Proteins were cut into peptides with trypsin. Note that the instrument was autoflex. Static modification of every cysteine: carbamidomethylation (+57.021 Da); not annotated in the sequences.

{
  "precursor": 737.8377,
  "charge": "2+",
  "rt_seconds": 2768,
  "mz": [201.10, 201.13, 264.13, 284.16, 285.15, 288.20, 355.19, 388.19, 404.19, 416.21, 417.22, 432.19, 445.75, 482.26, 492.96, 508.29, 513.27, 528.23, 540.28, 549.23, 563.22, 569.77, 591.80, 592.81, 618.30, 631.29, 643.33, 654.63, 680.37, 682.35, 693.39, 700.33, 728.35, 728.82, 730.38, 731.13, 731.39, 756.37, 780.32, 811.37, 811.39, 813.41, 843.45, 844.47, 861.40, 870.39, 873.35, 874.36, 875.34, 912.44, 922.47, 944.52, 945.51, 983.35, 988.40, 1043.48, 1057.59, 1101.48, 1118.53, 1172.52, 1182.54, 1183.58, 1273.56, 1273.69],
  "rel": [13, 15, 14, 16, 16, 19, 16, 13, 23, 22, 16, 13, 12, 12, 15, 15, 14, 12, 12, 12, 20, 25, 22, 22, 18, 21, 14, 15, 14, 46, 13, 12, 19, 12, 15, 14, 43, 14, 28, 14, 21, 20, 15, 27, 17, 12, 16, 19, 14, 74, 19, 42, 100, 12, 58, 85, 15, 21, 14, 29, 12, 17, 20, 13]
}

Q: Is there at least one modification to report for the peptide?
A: Modifications to report: none.

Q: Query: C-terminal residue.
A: R (arginine).

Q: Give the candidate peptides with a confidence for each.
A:
1. STGWMTESSYGLR (confident, 99%)

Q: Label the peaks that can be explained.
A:
y2 288.20
a4 404.19
b4 432.19
y4 508.29
b5 563.22
y6 682.35
p-H2O 2+ 728.82
y7 811.39
y8 912.44
y9 1043.48
Likely also present: LSSQITLLEAQNR/2 at m/z 736.90, with y3 417.22, y6 730.38, y8 944.52, y9 1057.59